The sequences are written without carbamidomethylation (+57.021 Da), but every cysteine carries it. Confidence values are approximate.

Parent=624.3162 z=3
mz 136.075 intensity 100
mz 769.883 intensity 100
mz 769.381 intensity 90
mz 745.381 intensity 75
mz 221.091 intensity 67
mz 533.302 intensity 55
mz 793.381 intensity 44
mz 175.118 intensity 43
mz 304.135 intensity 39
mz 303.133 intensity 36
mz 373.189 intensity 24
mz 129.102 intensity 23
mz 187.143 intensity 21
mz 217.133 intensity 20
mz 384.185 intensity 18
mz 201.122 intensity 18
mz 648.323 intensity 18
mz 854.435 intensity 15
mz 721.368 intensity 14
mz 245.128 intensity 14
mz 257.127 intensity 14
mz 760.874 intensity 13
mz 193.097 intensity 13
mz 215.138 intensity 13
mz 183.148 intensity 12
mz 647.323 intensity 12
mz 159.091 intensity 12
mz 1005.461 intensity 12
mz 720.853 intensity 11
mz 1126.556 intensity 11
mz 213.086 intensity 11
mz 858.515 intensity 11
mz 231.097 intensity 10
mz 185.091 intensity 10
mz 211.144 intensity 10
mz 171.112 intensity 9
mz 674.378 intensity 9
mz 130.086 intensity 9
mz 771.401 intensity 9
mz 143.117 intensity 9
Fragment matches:
136.075 imm. Y
769.883 y14^2+i
769.381 y14^2
745.381 y7
221.091 b2
533.302 y5
175.118 y1
373.189 y7^2
217.133 int. PF-CO
201.122 int. TV
648.323 y6
854.435 y16^2
245.128 int. PF
760.874 y14-NH3^2
193.097 a2
183.148 int. LP-CO
647.323 y12^2
720.853 y13^2
1126.556 b10
213.086 int. PD
185.091 int. PD-CO
211.144 int. LP
171.112 int. GL
143.117 int. GL-CO
Best hit: YGLPFQLVADPDGTVTR + a sodium ion in place of a proton (+21.982 Da) (site open) - 90%

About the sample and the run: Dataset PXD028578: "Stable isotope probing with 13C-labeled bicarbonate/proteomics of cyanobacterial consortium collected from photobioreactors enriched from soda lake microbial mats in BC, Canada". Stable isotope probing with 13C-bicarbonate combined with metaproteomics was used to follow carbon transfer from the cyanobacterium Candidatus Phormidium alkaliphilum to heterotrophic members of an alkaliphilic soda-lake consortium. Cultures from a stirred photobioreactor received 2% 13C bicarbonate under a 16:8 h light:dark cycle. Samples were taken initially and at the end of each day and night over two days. Sample details: organism: cyanobacterial consortium (Candidatus Phormidium alkaliphilum with heterotrophic bacteria); material: cell pellet; treatment: 13C-bicarbonate (2% 13C); setting: stirred photobioreactor, 16:8 h light:dark. Peptides were produced with trypsin as the protease. Recorded with HCD fragmentation (instrument: Q Exactive).